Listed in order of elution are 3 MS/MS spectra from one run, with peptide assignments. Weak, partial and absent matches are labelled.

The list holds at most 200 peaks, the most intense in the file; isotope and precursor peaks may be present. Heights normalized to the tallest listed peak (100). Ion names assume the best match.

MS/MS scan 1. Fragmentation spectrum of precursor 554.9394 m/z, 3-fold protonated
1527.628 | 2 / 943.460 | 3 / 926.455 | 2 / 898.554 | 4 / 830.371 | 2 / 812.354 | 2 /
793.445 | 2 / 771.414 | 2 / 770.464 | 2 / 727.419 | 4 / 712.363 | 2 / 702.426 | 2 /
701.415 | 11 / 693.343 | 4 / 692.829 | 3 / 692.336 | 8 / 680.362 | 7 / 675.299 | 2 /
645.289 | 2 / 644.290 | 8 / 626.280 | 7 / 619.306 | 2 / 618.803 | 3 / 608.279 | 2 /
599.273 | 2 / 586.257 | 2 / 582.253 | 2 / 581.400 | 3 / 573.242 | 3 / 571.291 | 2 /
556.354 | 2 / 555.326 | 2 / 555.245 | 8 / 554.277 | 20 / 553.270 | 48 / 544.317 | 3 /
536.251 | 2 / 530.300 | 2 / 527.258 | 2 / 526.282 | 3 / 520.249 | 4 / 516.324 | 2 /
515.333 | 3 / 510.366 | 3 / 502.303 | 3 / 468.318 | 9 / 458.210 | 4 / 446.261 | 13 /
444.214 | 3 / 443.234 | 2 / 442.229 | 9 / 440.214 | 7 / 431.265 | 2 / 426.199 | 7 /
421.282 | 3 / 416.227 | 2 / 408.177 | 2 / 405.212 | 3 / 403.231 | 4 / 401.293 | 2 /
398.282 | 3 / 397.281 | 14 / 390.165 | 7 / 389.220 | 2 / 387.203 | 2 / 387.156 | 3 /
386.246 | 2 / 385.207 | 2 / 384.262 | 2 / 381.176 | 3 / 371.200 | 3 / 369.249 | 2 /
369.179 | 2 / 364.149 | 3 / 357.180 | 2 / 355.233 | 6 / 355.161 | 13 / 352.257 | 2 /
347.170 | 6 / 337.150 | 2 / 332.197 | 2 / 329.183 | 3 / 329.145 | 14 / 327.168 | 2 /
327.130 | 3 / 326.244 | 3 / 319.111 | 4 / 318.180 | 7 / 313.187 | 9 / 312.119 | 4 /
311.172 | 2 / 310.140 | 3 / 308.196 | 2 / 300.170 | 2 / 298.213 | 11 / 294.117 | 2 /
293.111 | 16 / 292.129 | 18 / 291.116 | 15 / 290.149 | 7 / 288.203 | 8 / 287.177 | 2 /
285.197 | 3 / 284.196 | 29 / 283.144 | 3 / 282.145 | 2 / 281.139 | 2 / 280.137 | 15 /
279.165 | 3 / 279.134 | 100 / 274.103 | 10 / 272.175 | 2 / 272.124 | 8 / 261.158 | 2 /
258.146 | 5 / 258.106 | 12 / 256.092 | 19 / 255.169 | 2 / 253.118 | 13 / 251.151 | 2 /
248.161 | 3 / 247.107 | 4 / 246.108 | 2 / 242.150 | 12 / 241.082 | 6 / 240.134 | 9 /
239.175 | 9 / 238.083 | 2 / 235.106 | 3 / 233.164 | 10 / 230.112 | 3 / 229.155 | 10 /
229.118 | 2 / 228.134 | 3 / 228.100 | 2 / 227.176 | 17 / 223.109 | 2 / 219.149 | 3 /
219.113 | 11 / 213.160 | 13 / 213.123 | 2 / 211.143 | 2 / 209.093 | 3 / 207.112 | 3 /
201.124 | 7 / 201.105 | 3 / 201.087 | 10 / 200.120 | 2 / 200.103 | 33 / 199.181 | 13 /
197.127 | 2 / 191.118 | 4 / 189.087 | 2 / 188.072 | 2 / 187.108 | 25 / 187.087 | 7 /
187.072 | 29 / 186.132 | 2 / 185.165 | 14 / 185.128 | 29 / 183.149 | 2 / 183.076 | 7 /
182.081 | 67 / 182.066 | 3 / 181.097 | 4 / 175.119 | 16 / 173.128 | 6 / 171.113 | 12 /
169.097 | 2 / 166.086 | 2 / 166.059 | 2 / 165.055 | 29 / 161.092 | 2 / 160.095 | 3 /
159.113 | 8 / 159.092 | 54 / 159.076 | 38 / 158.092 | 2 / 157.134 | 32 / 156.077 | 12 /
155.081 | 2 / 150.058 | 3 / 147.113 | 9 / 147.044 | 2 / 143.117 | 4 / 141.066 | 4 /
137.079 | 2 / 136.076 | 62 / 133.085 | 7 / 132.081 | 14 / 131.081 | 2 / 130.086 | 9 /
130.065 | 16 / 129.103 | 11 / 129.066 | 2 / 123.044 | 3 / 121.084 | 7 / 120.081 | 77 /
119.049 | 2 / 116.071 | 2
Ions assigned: 136.076 = Imm-Y | 137.079 = Imm-Y M+1 | 159.076 = a2 | 159.092 = Imm-W | 160.095 = Imm-W M+1 | 182.081 = y1 | 187.072 = b2 | 240.134 = ASV-H2O internal | 246.108 = a3 | 256.092 = b3-H2O | 258.146 = ASV internal | 272.124 = AEA internal | 274.103 = b3 | 279.134 = y2 | 280.137 = y2 M+1 | 281.139 = y2 M+2 | 298.213 = LIA internal | 313.187 = IAQ internal | 329.145 = AQE internal | 329.183 = ASVA internal | 355.161 = b4-H2O | 390.165 = y3-H2O | 408.177 = y3 | 426.199 = b5-H2O | 442.229 = IAQE internal | 443.234 = IAQE internal M+1 | 444.214 = b5 | 626.280 = b7-H2O | 644.290 = b7 | 645.289 = b7 M+1 | 812.354 = b8-H2O | 830.371 = b8 | 943.460 = b9
Peptide: DASVAEAWLIAQEPY (80%) or something else (20%)

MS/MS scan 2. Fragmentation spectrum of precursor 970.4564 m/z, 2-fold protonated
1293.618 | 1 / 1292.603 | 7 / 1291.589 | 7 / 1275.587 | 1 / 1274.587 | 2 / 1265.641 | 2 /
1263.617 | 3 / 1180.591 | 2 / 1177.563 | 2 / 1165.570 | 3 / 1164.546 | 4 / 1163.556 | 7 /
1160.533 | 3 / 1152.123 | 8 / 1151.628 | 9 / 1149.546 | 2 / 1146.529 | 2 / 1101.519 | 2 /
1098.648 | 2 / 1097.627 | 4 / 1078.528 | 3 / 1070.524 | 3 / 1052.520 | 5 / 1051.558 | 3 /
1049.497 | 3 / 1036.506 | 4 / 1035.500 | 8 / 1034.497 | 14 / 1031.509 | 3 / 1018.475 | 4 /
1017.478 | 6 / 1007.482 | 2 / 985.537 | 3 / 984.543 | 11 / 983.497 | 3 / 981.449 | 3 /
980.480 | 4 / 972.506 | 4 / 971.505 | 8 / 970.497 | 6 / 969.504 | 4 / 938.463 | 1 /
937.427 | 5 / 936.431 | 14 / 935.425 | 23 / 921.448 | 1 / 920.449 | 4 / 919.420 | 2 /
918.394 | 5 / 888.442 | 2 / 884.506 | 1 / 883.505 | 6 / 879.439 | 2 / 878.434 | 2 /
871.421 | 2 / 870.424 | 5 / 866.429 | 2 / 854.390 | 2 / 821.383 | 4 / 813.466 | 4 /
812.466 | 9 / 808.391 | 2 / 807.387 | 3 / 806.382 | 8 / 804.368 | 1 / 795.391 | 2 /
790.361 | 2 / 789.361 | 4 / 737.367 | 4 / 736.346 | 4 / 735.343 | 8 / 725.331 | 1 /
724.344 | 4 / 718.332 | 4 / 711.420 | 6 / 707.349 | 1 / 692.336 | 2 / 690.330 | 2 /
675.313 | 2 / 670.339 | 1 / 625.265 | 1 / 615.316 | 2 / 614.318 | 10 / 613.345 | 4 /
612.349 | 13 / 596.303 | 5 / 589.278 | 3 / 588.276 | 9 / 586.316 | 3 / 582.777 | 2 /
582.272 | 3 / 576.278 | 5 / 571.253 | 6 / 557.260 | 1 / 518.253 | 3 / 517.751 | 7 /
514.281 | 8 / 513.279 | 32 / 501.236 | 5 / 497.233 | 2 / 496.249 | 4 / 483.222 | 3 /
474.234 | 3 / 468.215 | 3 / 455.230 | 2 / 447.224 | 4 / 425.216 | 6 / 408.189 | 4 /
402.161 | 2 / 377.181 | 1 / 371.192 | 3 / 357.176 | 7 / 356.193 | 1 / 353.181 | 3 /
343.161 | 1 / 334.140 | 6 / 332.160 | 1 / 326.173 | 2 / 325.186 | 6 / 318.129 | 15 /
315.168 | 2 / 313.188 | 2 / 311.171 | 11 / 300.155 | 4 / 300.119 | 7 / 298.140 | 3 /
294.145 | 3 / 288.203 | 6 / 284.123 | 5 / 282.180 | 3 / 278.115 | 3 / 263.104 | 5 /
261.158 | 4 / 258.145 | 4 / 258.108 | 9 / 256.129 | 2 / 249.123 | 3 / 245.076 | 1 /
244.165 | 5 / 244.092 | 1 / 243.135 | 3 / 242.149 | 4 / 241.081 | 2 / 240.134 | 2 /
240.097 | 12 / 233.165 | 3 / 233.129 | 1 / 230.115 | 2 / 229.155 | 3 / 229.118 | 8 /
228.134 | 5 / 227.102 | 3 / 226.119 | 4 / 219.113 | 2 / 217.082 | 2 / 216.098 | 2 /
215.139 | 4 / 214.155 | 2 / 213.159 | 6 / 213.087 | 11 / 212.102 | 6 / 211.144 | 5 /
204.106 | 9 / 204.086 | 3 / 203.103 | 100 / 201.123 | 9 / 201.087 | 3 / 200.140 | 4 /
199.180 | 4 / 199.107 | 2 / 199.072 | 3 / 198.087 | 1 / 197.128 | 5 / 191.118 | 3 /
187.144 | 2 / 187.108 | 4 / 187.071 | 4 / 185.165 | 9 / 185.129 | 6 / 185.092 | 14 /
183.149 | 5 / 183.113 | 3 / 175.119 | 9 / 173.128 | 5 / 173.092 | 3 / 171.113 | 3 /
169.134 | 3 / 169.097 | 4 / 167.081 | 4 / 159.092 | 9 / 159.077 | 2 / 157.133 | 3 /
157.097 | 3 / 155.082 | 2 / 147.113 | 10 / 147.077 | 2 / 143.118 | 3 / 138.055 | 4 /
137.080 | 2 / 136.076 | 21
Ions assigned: 136.076 = Imm-Y | 137.080 = Imm-Y M+1 | 185.092 = y2-H2O | 203.103 = y2 | 204.106 = y2 M+1 | 212.102 = b2 | 294.145 = b3-NH3 | 300.119 = y3-H2O | 300.155 = AEV internal | 311.171 = b3 | 313.188 = QIA internal | 318.129 = y3 | 334.140 = AFD internal | 353.181 = EQI-H2O internal | 357.176 = VEQ internal | 371.192 = EQI internal | 377.181 = VNY internal | 408.189 = b4-NH3 | 425.216 = b4 | 447.224 = FAEV internal | 474.234 = PVNY internal | 571.253 = b5-NH3 | 588.276 = b5 | 589.278 = b5 M+1 | 692.336 = PVNYFA internal | 707.349 = a6 | 718.332 = b6-NH3 | 735.343 = b6 | 736.346 = b6 M+1 | 789.361 = b7-NH3 | 790.361 = b7-NH3 M+1 | 806.382 = b7 | 807.387 = b7 M+1 | 808.391 = b7 M+2 | 918.394 = b8-NH3 | 935.425 = b8 | 936.431 = b8 M+1 | 937.427 = b8 M+2 | 1017.478 = b9-NH3 | 1018.475 = b9-NH3 M+1 | 1034.497 = b9 | 1035.500 = b9 M+1 | 1036.506 = b9 M+2 | 1146.529 = b10-NH3 | 1163.556 = b10 | 1274.587 = b11-NH3 | 1275.587 = b11-NH3 M+1 | 1291.589 = b11 | 1292.603 = b11 M+1
Peptide: NPVNYFAEVEQIAFDPS (50%) or NPVNYFAEVEQLAFDPS (50%)
Leucine and isoleucine cannot be told apart here.

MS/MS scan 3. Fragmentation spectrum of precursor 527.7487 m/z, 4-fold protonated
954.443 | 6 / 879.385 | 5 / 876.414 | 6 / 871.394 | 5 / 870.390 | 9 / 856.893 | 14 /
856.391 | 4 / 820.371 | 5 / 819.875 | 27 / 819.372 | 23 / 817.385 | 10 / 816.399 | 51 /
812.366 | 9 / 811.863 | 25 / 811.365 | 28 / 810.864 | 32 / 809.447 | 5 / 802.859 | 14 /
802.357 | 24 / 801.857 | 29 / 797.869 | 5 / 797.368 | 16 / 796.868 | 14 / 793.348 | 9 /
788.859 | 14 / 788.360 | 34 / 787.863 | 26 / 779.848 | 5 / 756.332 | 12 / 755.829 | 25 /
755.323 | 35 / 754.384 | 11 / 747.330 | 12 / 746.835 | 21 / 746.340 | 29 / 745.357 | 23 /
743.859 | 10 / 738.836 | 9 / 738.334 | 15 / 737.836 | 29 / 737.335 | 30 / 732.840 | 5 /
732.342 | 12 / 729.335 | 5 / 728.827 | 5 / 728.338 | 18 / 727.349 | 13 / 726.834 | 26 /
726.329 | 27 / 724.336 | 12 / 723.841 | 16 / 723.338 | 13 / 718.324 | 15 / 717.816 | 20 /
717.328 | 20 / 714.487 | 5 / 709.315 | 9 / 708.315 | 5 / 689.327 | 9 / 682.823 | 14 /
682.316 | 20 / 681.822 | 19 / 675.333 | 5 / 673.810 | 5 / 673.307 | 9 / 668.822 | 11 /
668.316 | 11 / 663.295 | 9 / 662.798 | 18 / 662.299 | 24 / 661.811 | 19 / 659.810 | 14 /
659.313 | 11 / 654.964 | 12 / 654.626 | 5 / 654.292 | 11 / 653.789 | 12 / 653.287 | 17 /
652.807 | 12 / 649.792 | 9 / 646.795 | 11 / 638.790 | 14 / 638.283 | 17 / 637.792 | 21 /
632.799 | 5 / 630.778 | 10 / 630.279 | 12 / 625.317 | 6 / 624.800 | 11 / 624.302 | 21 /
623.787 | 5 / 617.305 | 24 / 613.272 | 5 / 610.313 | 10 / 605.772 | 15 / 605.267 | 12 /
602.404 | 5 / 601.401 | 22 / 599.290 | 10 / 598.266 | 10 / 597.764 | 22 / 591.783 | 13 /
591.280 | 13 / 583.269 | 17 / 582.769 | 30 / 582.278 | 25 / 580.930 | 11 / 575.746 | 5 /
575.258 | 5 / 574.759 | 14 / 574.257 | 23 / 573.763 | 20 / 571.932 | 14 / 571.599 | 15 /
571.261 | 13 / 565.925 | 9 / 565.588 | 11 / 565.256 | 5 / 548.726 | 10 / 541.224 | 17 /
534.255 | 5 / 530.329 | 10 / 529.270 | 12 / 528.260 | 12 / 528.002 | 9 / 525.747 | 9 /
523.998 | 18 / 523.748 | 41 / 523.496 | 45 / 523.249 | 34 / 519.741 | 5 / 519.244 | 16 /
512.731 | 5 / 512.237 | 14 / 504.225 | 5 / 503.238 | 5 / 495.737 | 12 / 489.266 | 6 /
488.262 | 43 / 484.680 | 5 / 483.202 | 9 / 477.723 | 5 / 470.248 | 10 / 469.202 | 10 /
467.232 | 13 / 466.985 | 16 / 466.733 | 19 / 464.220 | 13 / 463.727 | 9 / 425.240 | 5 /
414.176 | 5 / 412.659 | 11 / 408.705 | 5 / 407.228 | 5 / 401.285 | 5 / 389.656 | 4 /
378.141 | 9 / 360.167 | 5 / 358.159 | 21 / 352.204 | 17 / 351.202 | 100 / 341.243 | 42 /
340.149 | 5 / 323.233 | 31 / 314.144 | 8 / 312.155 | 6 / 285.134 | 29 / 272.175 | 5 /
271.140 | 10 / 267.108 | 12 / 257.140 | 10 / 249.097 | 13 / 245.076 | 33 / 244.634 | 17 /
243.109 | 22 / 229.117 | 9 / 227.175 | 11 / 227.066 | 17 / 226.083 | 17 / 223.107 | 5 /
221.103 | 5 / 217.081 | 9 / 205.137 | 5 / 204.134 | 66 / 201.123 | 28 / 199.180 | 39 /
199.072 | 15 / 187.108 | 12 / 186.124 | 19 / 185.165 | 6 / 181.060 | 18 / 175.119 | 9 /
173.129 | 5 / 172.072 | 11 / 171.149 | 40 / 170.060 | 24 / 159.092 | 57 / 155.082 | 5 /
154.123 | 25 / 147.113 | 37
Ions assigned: nothing assigned
Peptide: none found

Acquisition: This one is from Homo sapiens. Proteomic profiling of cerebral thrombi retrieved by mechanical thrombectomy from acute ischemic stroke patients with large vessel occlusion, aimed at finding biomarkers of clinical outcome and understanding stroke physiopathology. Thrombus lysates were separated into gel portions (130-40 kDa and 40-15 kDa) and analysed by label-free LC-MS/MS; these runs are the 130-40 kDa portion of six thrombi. Experimental condition: material: cerebral thrombus; clinical group: acute ischemic stroke with large vessel occlusion; treatment: mechanical thrombectomy; extract: gel portion 130-40 kDa, in-gel tryptic digest. Protease used: trypsin. Fragmentation by HCD; spectra measured on Q Exactive.